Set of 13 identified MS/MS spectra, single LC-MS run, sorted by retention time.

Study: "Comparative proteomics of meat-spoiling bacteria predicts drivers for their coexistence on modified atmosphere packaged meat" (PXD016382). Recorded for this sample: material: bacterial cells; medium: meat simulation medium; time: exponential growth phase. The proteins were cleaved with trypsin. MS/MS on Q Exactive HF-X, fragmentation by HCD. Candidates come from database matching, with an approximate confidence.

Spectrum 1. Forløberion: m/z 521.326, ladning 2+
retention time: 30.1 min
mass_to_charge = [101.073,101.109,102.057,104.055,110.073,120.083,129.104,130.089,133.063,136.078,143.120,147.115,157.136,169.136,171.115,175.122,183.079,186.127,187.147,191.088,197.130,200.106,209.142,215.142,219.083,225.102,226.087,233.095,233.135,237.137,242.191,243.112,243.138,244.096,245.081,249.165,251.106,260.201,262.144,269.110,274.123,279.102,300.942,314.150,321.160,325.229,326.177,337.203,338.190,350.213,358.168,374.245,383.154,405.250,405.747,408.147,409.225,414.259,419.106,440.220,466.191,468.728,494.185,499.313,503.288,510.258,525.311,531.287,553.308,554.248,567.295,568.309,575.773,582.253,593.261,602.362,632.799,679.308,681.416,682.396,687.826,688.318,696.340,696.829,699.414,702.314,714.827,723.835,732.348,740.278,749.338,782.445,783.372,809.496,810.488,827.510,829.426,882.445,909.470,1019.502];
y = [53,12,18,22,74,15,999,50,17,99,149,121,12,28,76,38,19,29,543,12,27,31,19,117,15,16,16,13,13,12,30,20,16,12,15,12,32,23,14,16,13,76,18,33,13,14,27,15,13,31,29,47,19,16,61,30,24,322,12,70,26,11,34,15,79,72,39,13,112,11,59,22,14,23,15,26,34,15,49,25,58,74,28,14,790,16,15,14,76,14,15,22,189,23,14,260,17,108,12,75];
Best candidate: TIKPVENIK
Match probability: 0.99
Modified residues: none
Molecular formula: C47H84N12O14
Share of listed intensity explained: 62%
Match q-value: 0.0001
Assigned peaks: immonium K = 101.109, immonium E = 102.057, y1-H2O = 129.104, y1-NH3 = 130.089, y1 = 147.115, a2 = 187.147, b2-H2O = 197.130, b2 = 215.142, int EN-H2O = 226.087, y2-H2O = 242.191, int EN = 244.096, y2 = 260.201, b3-H2O = 325.229, int PVE = 326.177, y6++ = 350.213, y3 = 374.245, y7-H2O++ = 405.250, y7-NH3++ = 405.747, y7++ = 414.259, int PVEN = 440.220, y4 = 503.288, int PVENI = 553.308, y5 = 602.362, y6 = 699.414, b7 = 782.445, y7-H2O = 809.496, y7-NH3 = 810.488, y7 = 827.510

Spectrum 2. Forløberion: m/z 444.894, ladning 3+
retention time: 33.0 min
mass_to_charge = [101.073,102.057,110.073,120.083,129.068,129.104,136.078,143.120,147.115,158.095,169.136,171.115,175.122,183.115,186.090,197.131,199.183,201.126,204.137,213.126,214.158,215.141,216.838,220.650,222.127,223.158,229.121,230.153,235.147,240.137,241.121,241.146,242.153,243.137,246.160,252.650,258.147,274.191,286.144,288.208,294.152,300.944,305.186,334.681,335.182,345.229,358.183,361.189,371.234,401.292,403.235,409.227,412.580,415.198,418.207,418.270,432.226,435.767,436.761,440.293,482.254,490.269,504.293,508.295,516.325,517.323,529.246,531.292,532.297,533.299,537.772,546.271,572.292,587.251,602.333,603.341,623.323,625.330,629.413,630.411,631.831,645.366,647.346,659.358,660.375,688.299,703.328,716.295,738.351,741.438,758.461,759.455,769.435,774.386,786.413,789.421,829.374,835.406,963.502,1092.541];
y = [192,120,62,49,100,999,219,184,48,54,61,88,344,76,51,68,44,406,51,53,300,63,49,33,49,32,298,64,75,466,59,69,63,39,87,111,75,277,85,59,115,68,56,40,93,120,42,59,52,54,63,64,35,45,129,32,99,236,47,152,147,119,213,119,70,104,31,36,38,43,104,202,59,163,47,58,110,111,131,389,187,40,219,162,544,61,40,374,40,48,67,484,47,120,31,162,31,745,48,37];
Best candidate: REEGDELPIM[+15.9949]K
Match probability: 0.90
Modified residues: oxidation on M10
Molecular formula: C55H93N15O21S
Share of listed intensity explained: 19%
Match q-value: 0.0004
Assigned peaks: immonium E = 102.057, y1-H2O = 129.104, y1 = 147.115, y4-CH4SO++ = 220.650, y2-CH4SO = 230.153, y4++ = 252.650, y2 = 294.152, b3 = 415.198, y4-CH4SO = 440.293, y4 = 504.293, b5 = 587.251, a6 = 688.299, b6 = 716.295, b7 = 829.374
Probably mixed in: AGIEKPDDYVAR (3+, m/z 445.24): b2 = 129.068, y1 = 175.122, b3 = 242.153, y2 = 246.160, y3 = 345.229, y4 = 508.295, y5 = 623.323, y6 = 738.351, y7 = 835.406, y8 = 963.502, y9 = 1092.541

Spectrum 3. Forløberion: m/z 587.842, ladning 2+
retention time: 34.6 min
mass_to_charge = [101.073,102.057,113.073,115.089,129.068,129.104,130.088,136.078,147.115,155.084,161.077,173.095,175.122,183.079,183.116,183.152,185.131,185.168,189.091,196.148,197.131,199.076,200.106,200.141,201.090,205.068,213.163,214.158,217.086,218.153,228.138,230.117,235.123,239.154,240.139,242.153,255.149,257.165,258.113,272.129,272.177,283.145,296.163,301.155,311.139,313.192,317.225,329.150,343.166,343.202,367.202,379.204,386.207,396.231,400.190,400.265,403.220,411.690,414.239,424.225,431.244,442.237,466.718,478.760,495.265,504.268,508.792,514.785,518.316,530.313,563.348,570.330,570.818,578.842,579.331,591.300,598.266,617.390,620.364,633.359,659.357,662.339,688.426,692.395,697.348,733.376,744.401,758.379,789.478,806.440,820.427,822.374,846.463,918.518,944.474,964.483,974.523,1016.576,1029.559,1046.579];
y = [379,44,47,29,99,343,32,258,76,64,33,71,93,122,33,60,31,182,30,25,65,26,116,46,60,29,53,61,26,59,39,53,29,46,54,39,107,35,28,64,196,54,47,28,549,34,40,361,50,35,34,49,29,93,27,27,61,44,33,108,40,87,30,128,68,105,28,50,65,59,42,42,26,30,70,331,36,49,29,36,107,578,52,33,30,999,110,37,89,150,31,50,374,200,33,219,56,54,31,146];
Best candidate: KQETAVFVPR
Match probability: 0.90
Modified residues: none
Molecular formula: C53H87N15O15
Share of listed intensity explained: 18%
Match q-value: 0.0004
Assigned peaks: immonium Q = 101.073, immonium E = 102.057, y1 = 175.122, b2-H2O = 239.154, b2-NH3 = 240.139, y2-NH3 = 255.149, b2 = 257.165, y2 = 272.177, b3 = 386.207, y9-H2O++ = 514.785, y4 = 518.316, precursor-H2O++ = 578.842, precursor-NH3++ = 579.331, y5 = 617.390, y6 = 688.426, y7 = 789.478, y8 = 918.518, y9-NH3 = 1029.559, y9 = 1046.579
Probably mixed in: EAQIAASTMPR (2+, m/z 587.81): b2 = 201.090, b3 = 329.150, y3 = 403.220, b4 = 442.237, y4 = 504.268, y5 = 591.300, y6 = 662.339, y7 = 733.376, y8 = 846.463, y9 = 974.523

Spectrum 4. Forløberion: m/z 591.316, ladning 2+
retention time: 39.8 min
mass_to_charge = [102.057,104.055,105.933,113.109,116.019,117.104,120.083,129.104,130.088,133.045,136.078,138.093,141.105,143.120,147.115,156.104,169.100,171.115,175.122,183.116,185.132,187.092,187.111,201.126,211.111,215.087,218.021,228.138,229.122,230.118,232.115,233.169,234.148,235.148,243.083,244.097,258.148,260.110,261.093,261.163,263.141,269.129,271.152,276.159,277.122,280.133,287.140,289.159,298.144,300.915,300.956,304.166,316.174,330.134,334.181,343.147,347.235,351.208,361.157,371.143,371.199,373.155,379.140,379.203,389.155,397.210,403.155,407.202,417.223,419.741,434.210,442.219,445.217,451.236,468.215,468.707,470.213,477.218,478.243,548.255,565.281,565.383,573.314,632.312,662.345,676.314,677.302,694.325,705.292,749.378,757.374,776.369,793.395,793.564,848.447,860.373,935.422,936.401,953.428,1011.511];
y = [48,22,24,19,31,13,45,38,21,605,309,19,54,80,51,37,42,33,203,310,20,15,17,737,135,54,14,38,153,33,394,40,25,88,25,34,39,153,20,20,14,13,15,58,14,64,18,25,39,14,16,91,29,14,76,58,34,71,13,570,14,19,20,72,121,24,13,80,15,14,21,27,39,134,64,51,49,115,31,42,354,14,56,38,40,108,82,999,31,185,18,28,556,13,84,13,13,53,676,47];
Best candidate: GLYVSGEESIK
Match probability: 0.90
Modified residues: none
Molecular formula: C52H84N12O19
Share of listed intensity explained: 11%
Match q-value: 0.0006
Assigned peaks: immonium E = 102.057, y1-H2O = 129.104, y1-NH3 = 130.088, immonium Y = 136.078, a2 = 143.120, y1 = 147.115, b2 = 171.115, b3-H2O = 316.174, b3 = 334.181, y3 = 347.235, y6 = 662.345, y7 = 749.378, y8 = 848.447, y9 = 1011.511

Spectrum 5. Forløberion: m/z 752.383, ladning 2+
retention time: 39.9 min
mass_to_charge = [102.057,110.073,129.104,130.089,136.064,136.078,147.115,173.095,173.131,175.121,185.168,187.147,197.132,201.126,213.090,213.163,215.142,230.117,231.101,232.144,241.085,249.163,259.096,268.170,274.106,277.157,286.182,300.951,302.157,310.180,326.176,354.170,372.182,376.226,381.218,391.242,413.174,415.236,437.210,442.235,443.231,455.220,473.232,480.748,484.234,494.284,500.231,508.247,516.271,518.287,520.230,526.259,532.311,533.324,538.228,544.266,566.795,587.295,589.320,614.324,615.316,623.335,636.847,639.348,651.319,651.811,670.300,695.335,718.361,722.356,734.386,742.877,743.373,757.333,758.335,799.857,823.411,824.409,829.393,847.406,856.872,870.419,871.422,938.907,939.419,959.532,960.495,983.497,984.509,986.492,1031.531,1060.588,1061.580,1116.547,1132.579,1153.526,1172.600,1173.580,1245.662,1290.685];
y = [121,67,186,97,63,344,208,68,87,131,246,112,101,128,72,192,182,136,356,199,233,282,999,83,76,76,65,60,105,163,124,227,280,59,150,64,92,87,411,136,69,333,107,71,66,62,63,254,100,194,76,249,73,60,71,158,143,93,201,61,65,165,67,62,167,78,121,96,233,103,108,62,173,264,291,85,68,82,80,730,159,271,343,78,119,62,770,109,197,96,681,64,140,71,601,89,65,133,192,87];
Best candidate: EELTAIEEAHAYK
Match probability: 0.99
Modified residues: none
Molecular formula: C66H102N16O24
Share of listed intensity explained: 54%
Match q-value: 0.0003
Assigned peaks: a1 = 102.057, immonium H = 110.073, y1-H2O = 129.104, y1-NH3 = 130.089, immonium Y = 136.078, y1 = 147.115, int TA = 173.095, int LT-CO = 187.147, int LT-H2O = 197.132, int LT = 215.142, a2 = 231.101, b2-H2O = 241.085, b2 = 259.096, int LTA-H2O = 268.170, int LTA = 286.182, y2 = 310.180, b3-H2O = 354.170, b3 = 372.182, y3 = 381.218, b4-H2O = 455.220, b4 = 473.232, y8++ = 480.748, y9++ = 516.271, b5-H2O = 526.259, b5 = 544.266, y10++ = 566.795, y5 = 589.320, y11-H2O++ = 614.324, y11++ = 623.335, b6-H2O = 639.348, y6 = 718.361, precursor-H2O++ = 743.373, y7-H2O = 829.393, y7 = 847.406, y8 = 960.495, y9 = 1031.531, y10 = 1132.579, y11 = 1245.662
Probably mixed in: LSEGMILSGEHDGR (2+, m/z 750.87): y1 = 175.121, b2 = 201.126, y2 = 232.144, y4 = 484.234, y6 = 670.300, y7 = 757.333, y8 = 870.419

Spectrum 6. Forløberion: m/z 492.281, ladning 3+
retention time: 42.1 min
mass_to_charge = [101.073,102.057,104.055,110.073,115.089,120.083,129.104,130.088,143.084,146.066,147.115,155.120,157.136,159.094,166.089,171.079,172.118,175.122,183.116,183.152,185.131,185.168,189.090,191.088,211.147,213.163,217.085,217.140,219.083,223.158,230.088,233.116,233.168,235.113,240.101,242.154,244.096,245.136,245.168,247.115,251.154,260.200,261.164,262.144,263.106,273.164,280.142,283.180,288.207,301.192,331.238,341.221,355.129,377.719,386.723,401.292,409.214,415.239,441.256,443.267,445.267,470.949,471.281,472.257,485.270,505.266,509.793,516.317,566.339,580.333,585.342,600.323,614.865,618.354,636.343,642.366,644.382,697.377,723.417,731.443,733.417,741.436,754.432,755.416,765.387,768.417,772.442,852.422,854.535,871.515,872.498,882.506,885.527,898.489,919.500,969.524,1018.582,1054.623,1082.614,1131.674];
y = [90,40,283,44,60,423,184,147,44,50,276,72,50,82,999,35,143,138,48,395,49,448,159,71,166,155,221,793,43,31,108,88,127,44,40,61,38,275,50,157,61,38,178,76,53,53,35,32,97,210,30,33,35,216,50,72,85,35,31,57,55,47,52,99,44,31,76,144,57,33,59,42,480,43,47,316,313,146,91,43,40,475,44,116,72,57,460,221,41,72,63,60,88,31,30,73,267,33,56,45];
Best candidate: VM[+15.9949]PIFGTRPEAIK
Match probability: 0.99
Modified residues: oxidation on M2
Molecular formula: C67H111N17O18S
Share of listed intensity explained: 21%
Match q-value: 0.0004
Assigned peaks: immonium E = 102.057, immonium M = 104.055, immonium F = 120.083, y1-H2O = 129.104, y1-NH3 = 130.088, y1 = 147.115, b2-CH4SO = 183.116, b2 = 247.115, y2 = 260.200, y3 = 331.238, precursor-CH4SO+++ = 470.949, precursor-CH4SO+++ M+1 = 471.281, y9++ = 509.793, y10++ = 566.339, y11++ = 614.865, y8 = 871.515, y9 = 1018.582, y10 = 1131.674
Probably mixed in: VLQQDLLR (2+, m/z 492.80): y1 = 175.122, b2 = 213.163, y2 = 288.207, b3 = 341.221, y3 = 401.292, y5 = 644.382, y6 = 772.442, y7 = 885.527

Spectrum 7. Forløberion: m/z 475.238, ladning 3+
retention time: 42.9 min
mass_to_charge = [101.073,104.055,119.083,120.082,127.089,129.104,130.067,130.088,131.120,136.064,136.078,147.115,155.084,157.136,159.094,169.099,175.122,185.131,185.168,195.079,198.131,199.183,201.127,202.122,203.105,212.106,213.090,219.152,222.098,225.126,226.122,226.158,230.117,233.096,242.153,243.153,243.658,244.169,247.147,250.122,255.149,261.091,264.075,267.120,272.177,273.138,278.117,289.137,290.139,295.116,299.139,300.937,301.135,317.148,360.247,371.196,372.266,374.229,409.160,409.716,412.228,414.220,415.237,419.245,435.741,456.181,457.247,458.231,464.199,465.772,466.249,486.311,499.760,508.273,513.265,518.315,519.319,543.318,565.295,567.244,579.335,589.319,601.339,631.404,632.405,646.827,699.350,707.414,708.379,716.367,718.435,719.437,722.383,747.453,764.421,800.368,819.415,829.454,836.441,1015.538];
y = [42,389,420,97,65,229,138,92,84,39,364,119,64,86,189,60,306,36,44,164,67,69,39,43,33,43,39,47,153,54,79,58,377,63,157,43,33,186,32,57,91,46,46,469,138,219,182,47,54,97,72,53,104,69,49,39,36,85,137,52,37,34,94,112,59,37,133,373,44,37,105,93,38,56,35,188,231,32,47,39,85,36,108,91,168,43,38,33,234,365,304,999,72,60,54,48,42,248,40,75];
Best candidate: MYNWLDDNKPK
Match probability: 0.90
Modified residues: none
Molecular formula: C64H94N16O19S
Share of listed intensity explained: 30%
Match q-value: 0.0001
Assigned peaks: immonium M = 104.055, y1-H2O = 129.104, y1-NH3 = 130.088, immonium Y = 136.078, y1 = 147.115, immonium W = 159.094, y2-H2O = 226.158, y4++ = 243.658, y2 = 244.169, a2 = 267.120, b2 = 295.116, y3 = 372.266, b3 = 409.160, int NWL = 414.220, int YNW = 464.199, y4 = 486.311, y8-NH3++ = 499.760, y8++ = 508.273, y9++ = 565.295, y5 = 601.339, y10++ = 646.827, y6 = 716.367, y7 = 829.454, y8 = 1015.538
Probably mixed in: TQSIVFPR (2+, m/z 474.28): y1 = 175.122, b2 = 230.117, y2 = 272.177, b3 = 317.148, y3 = 419.245, y4 = 518.315, y5 = 631.404, y6 = 718.435

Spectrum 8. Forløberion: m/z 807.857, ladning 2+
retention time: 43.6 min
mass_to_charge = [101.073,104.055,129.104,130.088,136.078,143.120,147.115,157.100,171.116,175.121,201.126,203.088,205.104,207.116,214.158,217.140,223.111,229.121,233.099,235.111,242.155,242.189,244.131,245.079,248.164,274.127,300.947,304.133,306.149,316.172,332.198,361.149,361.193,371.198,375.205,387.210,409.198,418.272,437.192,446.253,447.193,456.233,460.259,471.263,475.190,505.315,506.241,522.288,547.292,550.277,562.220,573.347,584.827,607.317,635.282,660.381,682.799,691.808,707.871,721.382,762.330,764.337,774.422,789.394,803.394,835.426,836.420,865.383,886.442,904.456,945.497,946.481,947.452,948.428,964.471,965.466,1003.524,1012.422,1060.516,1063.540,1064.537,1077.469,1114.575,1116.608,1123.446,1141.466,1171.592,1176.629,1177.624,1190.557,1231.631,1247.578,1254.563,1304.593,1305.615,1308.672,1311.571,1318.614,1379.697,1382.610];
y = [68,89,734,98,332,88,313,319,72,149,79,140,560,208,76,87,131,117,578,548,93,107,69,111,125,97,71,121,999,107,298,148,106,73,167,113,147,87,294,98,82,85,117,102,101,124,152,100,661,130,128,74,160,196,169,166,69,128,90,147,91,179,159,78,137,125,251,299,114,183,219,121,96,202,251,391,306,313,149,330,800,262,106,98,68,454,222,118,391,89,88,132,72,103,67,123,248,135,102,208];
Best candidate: TMAGLEM[+15.9949]TEEMAER
Match probability: 0.99
Modified residues: oxidation on M7
Molecular formula: C63H107N17O26S3
Share of listed intensity explained: 26%
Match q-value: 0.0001
Assigned peaks: immonium M = 104.055, y1 = 175.121, a2 = 205.104, b2 = 233.099, int AGL = 242.155, b3 = 304.133, int AGLE = 371.198, y3 = 375.205, int GLEM[+15.9949] = 447.193, b5-H2O = 456.233, y4 = 506.241, y12-H2O++ = 682.799, y12++ = 691.808, y6 = 764.337, y7 = 865.383, y8-CH4SO = 948.428, y8 = 1012.422, y9-CH4SO = 1077.469, y9-H2O = 1123.446, y9 = 1141.466, y10-CH4SO = 1190.557, y11-CH4SO = 1247.578, y10 = 1254.563, y11 = 1311.571, y12-CH4SO = 1318.614, y12 = 1382.610
Probably mixed in: KLPEGYDTVLDEDGNNISQGQK (3+, m/z 807.41): y1 = 147.115, b2 = 242.189, y3 = 332.198, y4 = 460.259, y5 = 547.292, y6 = 660.381, y7 = 774.422, b8 = 904.456, b9 = 1003.524, y10 = 1060.516, b10 = 1116.608, b11 = 1231.631, y12 = 1304.593

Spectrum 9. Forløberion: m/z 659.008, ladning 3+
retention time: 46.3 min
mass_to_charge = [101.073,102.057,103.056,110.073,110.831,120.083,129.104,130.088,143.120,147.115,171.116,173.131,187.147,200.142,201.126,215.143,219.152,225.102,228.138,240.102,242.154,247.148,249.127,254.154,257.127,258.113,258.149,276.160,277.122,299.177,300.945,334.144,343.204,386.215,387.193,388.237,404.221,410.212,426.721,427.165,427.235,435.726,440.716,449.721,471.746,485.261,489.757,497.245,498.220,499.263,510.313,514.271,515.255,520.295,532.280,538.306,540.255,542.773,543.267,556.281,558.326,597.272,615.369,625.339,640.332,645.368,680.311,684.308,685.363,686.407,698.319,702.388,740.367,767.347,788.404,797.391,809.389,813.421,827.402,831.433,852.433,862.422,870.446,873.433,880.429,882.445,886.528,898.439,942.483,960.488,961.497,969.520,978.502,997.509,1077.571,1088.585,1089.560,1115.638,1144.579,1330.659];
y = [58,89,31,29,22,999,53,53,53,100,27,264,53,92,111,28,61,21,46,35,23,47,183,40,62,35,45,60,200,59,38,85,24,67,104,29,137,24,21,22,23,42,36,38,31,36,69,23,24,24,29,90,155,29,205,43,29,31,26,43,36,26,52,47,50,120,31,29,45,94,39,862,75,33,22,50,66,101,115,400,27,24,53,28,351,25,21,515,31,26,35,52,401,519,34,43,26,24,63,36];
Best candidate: SILSHSDSAVFEGIQQEK
Match probability: 0.99
Modified residues: none
Molecular formula: C85H135N23O31
Share of listed intensity explained: 83%
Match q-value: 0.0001
Assigned peaks: immonium Q = 101.073, immonium E = 102.057, immonium H = 110.073, immonium F = 120.083, y1-H2O = 129.104, y1-NH3 = 130.088, int AV-CO = 143.120, y1 = 147.115, int AV = 171.116, a2 = 173.131, b2 = 201.126, int VF-CO = 219.152, int SH = 225.102, int QE-H2O = 240.102, int IQ = 242.154, int VF = 247.148, int FE-CO = 249.127, int QQ = 257.127, int QE = 258.113, y2-H2O = 258.149, y2 = 276.160, int FE = 277.122, int GIQ = 299.177, int FEG = 334.144, y3-NH3 = 387.193, y3 = 404.221, int SHSD = 427.165, int GIQQ = 427.235, b9-H2O++ = 440.716, b9++ = 449.721, y8++ = 489.757, b10++ = 499.263, a5 = 510.313, y4-H2O = 514.271, y4-NH3 = 515.255, b5-H2O = 520.295, y4 = 532.280, b5 = 538.306, b6 = 625.339, y5 = 645.368, y6-NH3 = 685.363, y6 = 702.388, b7 = 740.367, b8-H2O = 809.389, y7-H2O = 813.421, b8 = 827.402, y7 = 831.433, a9 = 870.446, b9-H2O = 880.429, b9 = 898.439, y8-H2O = 960.488, a10 = 969.520, y8 = 978.502, b10 = 997.509, y9 = 1077.571, b11 = 1144.579

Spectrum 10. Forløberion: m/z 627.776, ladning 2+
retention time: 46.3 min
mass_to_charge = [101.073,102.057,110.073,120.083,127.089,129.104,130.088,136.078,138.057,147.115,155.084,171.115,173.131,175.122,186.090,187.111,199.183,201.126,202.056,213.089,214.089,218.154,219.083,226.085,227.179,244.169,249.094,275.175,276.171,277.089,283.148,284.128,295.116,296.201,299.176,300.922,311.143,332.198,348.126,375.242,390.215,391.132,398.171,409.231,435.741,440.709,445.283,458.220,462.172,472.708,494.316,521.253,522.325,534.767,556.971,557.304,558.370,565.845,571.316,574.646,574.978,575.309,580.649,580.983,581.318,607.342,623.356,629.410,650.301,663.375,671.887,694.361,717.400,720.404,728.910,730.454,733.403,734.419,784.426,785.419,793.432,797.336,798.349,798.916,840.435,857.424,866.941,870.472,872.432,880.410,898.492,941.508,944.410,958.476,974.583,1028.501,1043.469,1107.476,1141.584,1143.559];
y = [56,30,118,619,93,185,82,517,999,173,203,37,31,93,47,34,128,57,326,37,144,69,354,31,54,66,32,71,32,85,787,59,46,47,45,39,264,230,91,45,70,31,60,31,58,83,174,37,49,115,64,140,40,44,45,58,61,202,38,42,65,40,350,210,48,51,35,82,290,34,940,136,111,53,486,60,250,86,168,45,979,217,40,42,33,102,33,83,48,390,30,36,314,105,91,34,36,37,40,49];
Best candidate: FYFM[+15.9949]EMNTR
Match probability: 0.99
Modified residues: oxidation on M4
Molecular formula: C56H79N13O16S2
Share of listed intensity explained: 28%
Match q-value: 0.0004
Assigned peaks: immonium E = 102.057, immonium F = 120.083, immonium Y = 136.078, y1 = 175.122, y2 = 276.171, a2 = 283.148, b2 = 311.143, y3 = 390.215, y7-CH4SO++ = 440.709, y7++ = 472.708, y4 = 521.253, y5 = 650.301, y6 = 797.336, y7-CH4SO = 880.410, y7 = 944.410, y8-CH4SO = 1043.469, y8 = 1107.476

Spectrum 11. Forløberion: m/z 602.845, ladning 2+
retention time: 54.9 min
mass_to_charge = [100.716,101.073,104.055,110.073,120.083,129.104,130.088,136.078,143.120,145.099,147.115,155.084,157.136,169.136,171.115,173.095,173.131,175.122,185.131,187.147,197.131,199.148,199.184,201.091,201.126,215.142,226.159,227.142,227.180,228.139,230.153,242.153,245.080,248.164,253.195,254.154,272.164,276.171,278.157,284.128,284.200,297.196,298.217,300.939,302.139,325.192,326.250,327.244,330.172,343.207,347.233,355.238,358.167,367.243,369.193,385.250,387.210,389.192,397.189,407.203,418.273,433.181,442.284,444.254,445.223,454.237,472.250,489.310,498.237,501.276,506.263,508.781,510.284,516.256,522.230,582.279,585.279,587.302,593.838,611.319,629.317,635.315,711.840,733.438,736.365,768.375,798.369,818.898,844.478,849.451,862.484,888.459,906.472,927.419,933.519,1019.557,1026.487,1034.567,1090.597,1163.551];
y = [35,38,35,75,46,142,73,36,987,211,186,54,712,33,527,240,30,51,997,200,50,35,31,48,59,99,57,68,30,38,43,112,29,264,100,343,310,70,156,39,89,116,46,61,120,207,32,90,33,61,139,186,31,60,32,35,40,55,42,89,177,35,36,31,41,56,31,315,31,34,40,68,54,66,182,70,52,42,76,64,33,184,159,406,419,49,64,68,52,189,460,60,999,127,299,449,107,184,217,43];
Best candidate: GLTAEMIAAVTK
Match probability: 0.99
Modified residues: none
Molecular formula: C52H93N13O17S
Share of listed intensity explained: 42%
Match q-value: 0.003
Assigned peaks: immonium M = 104.055, y1-H2O = 129.104, y1-NH3 = 130.088, a2 = 143.120, y1 = 147.115, b2 = 171.115, y2-H2O = 230.153, int AAV = 242.153, y2 = 248.164, b3-H2O = 254.154, b3 = 272.164, int TAE-H2O = 284.128, int TAE = 302.139, b4-H2O = 325.192, y3 = 347.233, int IAAV = 355.238, int MIAA = 387.210, y4 = 418.273, int TAEM = 433.181, a5 = 444.254, b5-H2O = 454.237, b5 = 472.250, y5 = 489.310, y10-H2O++ = 508.781, b6-H2O = 585.279, precursor-H2O++ = 593.838, y7 = 733.438, y8-H2O = 844.478, y8 = 862.484, y9 = 933.519, y10 = 1034.567

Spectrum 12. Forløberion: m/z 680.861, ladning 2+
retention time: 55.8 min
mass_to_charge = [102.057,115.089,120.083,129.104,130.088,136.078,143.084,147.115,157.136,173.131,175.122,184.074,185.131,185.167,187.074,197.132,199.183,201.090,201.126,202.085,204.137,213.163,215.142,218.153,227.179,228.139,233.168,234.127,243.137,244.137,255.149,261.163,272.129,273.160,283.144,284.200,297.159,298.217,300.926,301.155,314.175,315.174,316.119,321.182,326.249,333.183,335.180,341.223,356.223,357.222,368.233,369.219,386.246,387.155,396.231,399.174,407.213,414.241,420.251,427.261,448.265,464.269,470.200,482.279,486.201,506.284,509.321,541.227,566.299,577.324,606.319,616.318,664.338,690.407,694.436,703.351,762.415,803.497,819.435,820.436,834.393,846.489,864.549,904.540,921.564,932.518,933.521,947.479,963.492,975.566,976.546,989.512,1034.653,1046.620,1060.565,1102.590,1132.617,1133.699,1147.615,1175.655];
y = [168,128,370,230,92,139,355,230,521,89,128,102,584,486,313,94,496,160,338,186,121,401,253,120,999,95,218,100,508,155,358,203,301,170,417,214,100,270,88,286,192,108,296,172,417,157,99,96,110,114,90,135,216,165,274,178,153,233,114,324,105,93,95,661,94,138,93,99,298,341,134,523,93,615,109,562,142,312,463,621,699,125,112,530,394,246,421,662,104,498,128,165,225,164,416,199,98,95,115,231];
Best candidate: GGSVLLMSPWDAK
Match probability: 0.99
Modified residues: none
Molecular formula: C61H97N15O18S
Share of listed intensity explained: 26%
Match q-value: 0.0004
Assigned peaks: y1-H2O = 129.104, y1-NH3 = 130.088, y1 = 147.115, b3-H2O = 184.074, y2-NH3 = 201.126, b3 = 202.085, y2 = 218.153, a4 = 273.160, b4-H2O = 283.144, b4 = 301.155, y3-H2O = 315.174, int VLL = 326.249, y3 = 333.183, a5 = 386.246, b5-H2O = 396.231, int PWD = 399.174, b5 = 414.241, b6-H2O = 509.321, y5 = 616.318, y6 = 703.351, y7 = 834.393, y8 = 947.479, y9 = 1060.565
Probably mixed in: AILELGGVADVSSK (2+, m/z 679.89): b2 = 185.131, b3 = 298.217, y3 = 321.182, y4 = 420.251, b4 = 427.261, y6 = 606.319, y8 = 762.415, y9 = 819.435, y10 = 932.518

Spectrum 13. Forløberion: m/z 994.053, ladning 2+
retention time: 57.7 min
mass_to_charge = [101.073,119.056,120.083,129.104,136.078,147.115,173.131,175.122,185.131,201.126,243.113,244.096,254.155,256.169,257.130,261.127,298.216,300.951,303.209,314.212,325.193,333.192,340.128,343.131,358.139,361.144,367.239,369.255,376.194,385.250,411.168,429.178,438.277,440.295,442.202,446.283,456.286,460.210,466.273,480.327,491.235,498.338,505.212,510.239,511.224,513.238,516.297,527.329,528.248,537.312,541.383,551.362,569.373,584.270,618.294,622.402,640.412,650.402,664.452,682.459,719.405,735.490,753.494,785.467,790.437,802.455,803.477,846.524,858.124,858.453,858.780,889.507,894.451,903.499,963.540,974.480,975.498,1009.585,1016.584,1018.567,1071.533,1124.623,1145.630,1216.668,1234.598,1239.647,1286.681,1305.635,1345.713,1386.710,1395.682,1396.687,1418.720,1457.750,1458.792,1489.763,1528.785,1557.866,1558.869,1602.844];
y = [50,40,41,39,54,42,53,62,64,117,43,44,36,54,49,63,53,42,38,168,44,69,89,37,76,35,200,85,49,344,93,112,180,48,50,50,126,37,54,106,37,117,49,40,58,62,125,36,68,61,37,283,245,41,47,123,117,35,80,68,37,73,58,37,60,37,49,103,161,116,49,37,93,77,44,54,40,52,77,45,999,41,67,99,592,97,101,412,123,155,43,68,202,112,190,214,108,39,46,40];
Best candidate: SIIAIALAYPNQTDNNLR
Match probability: 0.99
Modified residues: none
Molecular formula: C87H143N25O28
Share of listed intensity explained: 52%
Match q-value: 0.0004
Assigned peaks: immonium Q = 101.073, immonium Y = 136.078, a2 = 173.131, y1 = 175.122, int IA = 185.131, b2 = 201.126, int NQ = 243.113, int AIA = 256.169, int YP = 261.127, int IIA = 298.216, b3 = 314.212, b4-H2O = 367.239, int IAIA = 369.255, b4 = 385.250, b5-H2O = 480.327, b5 = 498.338, y4 = 516.297, b6-H2O = 551.362, b6 = 569.373, b7-H2O = 664.452, b7 = 682.459, b8-H2O = 735.490, b8 = 753.494, y8 = 974.480, y9 = 1071.533, y10 = 1234.598, y11 = 1305.635, y12 = 1418.720, y13 = 1489.763, y14 = 1602.844
Probably mixed in: ENNAVIEAELTNEIIASR (2+, m/z 993.53): b2 = 244.096, y3 = 333.192, b3 = 358.139, b4 = 429.178, b5 = 528.248, y7 = 802.455, y8 = 903.499, y9 = 1016.584, y10 = 1145.630, y11 = 1216.668, y12 = 1345.713, y13 = 1458.792, y14 = 1557.866